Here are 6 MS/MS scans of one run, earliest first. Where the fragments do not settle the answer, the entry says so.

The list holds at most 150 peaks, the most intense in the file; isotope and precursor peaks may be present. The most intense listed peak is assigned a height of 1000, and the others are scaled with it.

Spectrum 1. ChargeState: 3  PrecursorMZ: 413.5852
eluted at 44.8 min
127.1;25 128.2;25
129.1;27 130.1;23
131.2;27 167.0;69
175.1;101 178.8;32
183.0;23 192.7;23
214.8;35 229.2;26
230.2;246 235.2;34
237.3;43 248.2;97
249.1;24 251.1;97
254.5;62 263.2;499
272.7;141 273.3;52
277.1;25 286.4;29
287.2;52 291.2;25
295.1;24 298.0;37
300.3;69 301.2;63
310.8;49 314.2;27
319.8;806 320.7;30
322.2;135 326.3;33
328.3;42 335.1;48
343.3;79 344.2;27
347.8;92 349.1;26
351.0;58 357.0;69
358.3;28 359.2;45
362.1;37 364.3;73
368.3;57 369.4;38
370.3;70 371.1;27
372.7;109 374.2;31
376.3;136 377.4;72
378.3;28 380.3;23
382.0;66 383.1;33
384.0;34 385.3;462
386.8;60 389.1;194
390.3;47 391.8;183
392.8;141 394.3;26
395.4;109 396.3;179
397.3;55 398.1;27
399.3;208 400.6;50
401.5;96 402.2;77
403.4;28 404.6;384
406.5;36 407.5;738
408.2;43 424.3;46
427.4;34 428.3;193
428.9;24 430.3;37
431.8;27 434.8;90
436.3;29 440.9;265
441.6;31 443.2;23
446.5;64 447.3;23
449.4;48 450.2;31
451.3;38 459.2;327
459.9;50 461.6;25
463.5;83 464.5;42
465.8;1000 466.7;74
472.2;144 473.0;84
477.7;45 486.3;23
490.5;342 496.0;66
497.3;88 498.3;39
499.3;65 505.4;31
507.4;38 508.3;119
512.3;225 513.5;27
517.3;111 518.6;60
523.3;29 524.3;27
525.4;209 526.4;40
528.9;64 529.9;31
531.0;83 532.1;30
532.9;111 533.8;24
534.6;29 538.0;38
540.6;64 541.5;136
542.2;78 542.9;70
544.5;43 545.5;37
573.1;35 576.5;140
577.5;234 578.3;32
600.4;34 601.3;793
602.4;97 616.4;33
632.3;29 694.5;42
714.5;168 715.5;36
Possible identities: {"[TMT6plex]-ELEIPPRR": "highly likely"}
Modifications: a TMT 6/10/11-plex tag on the N-terminus
Theoretical neutral mass: 1237.7346 Da
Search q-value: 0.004
Neutral mass: 1237.734 Da
Fragment matches:
175.1	y1
263.2	y4 2+
319.8	y5 2+
359.2	b1
428.3	y3
440.9	y7 2+
508.3	y4-NH3
525.4	y4
526.4	y4 13C
532.9	b7 2+
601.3	b3
602.4	b3 13C
714.5	b4
715.5	b4 13C

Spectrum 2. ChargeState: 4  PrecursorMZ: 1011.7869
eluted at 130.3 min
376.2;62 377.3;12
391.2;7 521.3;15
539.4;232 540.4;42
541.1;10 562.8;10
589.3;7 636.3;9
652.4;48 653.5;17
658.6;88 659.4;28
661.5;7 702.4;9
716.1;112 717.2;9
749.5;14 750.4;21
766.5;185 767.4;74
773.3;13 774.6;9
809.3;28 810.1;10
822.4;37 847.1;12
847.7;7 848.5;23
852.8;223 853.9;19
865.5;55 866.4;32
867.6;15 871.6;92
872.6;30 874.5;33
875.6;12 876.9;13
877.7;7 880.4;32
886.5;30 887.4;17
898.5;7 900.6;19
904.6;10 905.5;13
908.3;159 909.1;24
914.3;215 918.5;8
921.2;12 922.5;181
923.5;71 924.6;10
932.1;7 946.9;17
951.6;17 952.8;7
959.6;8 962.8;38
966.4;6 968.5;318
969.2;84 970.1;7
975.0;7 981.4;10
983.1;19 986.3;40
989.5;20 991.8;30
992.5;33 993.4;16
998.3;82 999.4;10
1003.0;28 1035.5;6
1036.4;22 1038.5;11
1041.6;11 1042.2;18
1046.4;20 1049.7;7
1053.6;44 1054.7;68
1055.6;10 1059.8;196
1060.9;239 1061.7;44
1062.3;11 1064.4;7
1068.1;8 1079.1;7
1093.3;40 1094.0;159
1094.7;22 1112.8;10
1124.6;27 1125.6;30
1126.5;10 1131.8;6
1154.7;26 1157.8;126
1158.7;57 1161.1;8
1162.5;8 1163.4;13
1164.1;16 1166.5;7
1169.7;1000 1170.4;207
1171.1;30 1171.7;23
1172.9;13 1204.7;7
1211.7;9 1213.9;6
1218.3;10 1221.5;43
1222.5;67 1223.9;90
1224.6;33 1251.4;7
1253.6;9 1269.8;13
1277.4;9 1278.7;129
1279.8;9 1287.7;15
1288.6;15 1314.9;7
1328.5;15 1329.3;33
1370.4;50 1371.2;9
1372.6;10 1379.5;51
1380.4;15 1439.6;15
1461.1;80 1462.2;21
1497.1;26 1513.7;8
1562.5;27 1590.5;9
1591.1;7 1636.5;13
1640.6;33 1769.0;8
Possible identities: {"[TMT6plex]-GAVTSEALK[TMT6plex]DPDVC[Carbamidomethyl]TDPVQLTTYAMGVNIYK[TMT6plex]": "almost certain"}
Modifications: a TMT 6/10/11-plex tag on the N-terminus, a TMT 6/10/11-plex tag on K9, carbamidomethylation on C14 and a TMT 6/10/11-plex tag on K31
Theoretical neutral mass: 4043.1204 Da
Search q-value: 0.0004
Neutral mass: 4043.118 Da
Fragment matches:
376.2	y1
377.3	y1 13C
539.4	y2
652.4	y3
653.5	y3 13C
658.6	b9 2+
716.1	b10 2+
766.5	y4
767.4	y4 13C
848.5	y5-NH3
865.5	y5
866.4	y5 13C
871.6	b13 2+
922.5	y6
923.5	y6 13C
1053.6	y7
1059.8	b16 2+
1124.6	y8
1157.8	b18 2+
1379.5	b22 2+

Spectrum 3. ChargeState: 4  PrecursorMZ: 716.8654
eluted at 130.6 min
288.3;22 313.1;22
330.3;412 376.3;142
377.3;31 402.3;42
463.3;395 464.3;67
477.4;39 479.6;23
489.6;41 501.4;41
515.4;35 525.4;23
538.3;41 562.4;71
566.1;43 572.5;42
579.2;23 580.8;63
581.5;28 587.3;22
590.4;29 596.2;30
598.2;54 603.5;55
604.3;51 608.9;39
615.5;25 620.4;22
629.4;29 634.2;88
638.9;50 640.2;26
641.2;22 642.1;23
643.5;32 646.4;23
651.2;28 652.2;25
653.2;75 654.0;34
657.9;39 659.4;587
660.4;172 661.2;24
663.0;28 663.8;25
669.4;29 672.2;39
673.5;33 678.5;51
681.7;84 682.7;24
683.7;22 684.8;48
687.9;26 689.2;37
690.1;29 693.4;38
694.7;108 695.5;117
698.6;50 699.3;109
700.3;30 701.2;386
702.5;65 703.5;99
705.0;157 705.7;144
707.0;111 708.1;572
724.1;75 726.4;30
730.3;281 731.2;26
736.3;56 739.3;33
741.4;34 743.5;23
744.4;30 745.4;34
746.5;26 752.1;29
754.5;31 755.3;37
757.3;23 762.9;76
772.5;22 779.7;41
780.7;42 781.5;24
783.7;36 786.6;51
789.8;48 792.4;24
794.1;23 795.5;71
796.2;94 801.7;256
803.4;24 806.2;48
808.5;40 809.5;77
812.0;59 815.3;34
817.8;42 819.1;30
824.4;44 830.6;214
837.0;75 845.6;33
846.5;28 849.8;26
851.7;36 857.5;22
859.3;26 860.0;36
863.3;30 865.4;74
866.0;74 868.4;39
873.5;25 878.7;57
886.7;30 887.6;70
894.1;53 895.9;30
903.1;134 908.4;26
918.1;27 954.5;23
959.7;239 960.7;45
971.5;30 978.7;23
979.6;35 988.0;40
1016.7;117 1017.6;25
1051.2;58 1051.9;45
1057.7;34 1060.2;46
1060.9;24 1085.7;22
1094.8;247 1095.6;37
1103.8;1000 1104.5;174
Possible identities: {"[TMT6plex]-LDFLPEMMVDHC[Carbamidomethyl]SLNSSPVSK[TMT6plex]": "almost certain"}
Modifications: a TMT 6/10/11-plex tag on the N-terminus, carbamidomethylation on C12 and a TMT 6/10/11-plex tag on K21
Theoretical neutral mass: 2863.4324 Da
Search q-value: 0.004
Neutral mass: 2863.432 Da
Fragment matches:
330.3	y4 2+
376.3	y1
377.3	y1 13C
463.3	y2
464.3	y2 13C
562.4	y3
659.4	y4
660.4	y4 13C
903.1	b13 2+
959.7	b14 2+
1016.7	b15 2+ or y16-H2O 2+
1094.8	b17-H2O 2+
1103.8	b17 2+

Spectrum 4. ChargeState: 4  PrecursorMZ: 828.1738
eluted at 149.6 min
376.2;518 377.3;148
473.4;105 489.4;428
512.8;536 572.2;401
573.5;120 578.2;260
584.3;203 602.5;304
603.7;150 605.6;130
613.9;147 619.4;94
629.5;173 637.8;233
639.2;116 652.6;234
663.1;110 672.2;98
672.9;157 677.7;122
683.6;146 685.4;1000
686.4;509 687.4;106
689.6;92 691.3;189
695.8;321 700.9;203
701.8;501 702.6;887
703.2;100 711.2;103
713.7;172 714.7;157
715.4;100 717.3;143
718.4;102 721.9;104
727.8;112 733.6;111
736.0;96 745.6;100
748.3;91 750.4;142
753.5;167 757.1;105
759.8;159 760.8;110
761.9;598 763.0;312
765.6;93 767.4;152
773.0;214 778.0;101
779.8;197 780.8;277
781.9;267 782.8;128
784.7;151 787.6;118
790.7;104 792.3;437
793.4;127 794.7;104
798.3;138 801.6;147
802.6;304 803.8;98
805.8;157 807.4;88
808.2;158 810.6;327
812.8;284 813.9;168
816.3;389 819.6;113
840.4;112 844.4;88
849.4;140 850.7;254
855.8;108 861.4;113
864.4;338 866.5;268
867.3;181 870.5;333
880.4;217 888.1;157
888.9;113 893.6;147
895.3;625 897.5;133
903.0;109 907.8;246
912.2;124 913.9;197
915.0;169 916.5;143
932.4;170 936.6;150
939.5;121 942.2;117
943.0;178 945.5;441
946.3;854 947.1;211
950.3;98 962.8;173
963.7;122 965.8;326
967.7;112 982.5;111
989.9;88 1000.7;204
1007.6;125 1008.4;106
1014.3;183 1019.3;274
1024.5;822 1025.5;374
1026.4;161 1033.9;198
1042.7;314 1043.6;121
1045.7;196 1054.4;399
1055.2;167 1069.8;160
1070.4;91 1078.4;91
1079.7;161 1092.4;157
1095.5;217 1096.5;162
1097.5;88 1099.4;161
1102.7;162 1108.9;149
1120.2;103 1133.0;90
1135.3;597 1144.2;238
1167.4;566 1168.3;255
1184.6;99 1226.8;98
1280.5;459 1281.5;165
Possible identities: {"[TMT6plex]-LAGITPC[Carbamidomethyl]TETFTGTLQYMAPEIIDQGPR": "almost certain"}
Modifications: a TMT 6/10/11-plex tag on the N-terminus and carbamidomethylation on C7
Theoretical neutral mass: 3308.6624 Da
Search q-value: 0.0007
Neutral mass: 3308.666 Da
Fragment matches:
512.8	y9 2+
572.2	y5
584.3	b4
685.4	y6 or b5
798.3	y7
816.3	y14 2+
866.5	y15 2+
895.3	y16 2+
945.5	y17 2+
1019.3	y18 2+
1024.5	y9
1025.5	y9 13C
1042.7	b17 2+
1069.8	y19 2+
1095.5	y10
1096.5	y10 13C
1184.6	y21 2+

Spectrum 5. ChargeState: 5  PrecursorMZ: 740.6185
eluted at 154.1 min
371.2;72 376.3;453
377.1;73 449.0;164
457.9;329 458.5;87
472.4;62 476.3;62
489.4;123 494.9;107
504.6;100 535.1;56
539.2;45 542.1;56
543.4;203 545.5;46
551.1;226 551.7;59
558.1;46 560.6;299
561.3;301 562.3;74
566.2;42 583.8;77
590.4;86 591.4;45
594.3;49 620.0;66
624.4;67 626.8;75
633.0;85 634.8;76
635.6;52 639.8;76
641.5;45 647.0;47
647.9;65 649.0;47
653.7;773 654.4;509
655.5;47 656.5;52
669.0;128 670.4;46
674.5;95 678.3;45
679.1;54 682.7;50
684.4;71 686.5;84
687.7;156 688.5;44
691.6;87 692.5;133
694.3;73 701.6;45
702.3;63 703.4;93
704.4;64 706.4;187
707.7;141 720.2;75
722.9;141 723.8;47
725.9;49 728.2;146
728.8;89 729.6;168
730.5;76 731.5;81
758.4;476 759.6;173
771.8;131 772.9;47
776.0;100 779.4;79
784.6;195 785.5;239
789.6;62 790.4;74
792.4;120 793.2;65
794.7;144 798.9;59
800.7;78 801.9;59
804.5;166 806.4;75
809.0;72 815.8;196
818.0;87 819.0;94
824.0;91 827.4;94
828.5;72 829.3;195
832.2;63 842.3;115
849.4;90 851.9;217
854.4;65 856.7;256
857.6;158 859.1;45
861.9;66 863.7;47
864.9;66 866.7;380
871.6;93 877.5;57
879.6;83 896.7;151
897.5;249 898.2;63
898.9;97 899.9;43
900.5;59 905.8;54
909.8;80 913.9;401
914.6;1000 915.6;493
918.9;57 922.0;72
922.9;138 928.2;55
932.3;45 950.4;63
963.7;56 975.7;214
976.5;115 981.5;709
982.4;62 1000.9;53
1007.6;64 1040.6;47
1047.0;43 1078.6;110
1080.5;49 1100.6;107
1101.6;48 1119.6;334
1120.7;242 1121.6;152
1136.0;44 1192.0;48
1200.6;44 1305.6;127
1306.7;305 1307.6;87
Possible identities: no reliable match
Neutral mass: 3698.056 Da

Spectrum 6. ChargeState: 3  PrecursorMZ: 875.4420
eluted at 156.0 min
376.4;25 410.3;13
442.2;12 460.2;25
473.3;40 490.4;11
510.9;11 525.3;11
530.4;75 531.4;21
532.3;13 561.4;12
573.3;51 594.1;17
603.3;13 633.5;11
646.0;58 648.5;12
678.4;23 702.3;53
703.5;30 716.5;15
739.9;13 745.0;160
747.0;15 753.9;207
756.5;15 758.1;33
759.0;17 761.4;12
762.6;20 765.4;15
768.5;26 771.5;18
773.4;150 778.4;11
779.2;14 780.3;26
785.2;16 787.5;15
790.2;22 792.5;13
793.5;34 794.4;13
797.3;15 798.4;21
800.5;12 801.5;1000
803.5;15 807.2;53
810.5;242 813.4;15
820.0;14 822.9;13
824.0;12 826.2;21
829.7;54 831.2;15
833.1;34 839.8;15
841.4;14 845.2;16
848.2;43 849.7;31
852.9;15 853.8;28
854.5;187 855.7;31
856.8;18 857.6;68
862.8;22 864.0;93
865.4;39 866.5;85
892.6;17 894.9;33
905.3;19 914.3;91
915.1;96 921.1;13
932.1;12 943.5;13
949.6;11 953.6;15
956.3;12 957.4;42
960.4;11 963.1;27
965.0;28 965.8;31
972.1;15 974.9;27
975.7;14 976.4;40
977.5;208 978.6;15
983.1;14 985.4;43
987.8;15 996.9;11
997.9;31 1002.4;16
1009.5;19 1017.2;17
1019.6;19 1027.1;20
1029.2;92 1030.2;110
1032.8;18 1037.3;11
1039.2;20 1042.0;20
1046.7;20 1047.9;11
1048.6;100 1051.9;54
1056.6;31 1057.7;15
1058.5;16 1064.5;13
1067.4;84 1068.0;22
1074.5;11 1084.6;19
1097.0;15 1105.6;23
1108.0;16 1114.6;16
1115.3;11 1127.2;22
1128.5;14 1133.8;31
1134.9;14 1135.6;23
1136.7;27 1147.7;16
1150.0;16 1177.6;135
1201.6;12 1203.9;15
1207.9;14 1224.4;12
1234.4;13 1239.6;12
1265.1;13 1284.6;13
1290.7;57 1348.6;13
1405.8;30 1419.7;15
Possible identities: unknown
Neutral mass: 2623.304 Da

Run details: The sample was prepared from Homo sapiens. Digest: trypsin. Note that the data were acquired on Orbitrap Fusion Lumos with CID fragmentation. Fragments were measured at unit resolution, so match them within 0.5 m/z.